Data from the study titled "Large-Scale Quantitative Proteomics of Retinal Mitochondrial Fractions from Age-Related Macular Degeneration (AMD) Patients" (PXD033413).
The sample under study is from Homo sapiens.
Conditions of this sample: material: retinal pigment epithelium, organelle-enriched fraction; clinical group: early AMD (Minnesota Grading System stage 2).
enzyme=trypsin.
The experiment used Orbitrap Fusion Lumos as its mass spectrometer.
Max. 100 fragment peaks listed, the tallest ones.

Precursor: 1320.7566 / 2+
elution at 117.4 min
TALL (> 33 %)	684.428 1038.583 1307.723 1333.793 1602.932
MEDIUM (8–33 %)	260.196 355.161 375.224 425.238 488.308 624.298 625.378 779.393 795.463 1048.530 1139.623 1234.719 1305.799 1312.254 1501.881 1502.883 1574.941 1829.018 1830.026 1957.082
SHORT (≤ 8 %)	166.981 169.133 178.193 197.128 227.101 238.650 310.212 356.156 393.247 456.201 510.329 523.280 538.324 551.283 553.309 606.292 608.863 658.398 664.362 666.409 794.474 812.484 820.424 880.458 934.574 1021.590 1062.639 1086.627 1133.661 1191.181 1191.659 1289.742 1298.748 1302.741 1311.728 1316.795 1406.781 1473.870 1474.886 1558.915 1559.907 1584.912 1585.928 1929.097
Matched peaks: 260.196 (y2), 375.224 (y3), 488.308 (y4), 684.428 (y6), 812.484 (y7), 1038.583 (y9), 1139.623 (y10), 1307.723 (y12), 1406.781 (y13), 1086.627 (y20 2+), 625.378 (b7), 934.574 (b10), 1062.639 (b11), 1133.661 (b12), 1234.719 (b13), 1333.793 (b14), 1501.881 (b16), 1602.932 (b17), 1829.018 (b19), 1957.082 (b20), 666.409 (y6-H2O), 794.474 (y7-H2O), 795.463 (y7-NH3), 608.863 (b13-H2O 2+), 658.398 (b14-H2O 2+), 1584.912 (b17-H2O), 1305.799 (a14), 1574.941 (a17), 1929.097 (a20), 1312.254 (precursor-NH3 2+), 169.133 (int(VP-CO)), 197.128 (int(VP)), 227.101 (int(PE)), 310.212 (int(PLV)), 355.161 (int(PEQ)), 425.238 (int(PVLD)), 538.324 (int(PVLDL)), 551.283 (int(PEQPV)), 624.298 (int(PATPEQ)), 664.362 (int(PEQPVL)), 1502.883 (b16 iso1), 1585.928 (b17-H2O iso1), 1830.026 (b19 iso1)
Potential peptides:
1. GVAGALRPLVQATVPATPEQPVLDLK (confidence 99%)
Modifications: none; Elemental formula: C119H202N32O35; Intensity explained: 85%; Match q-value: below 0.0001; Order not fixed by the main ion series: G1-L6, P8-V10, P15-A16, P18-E19, P21-V22, L25-K26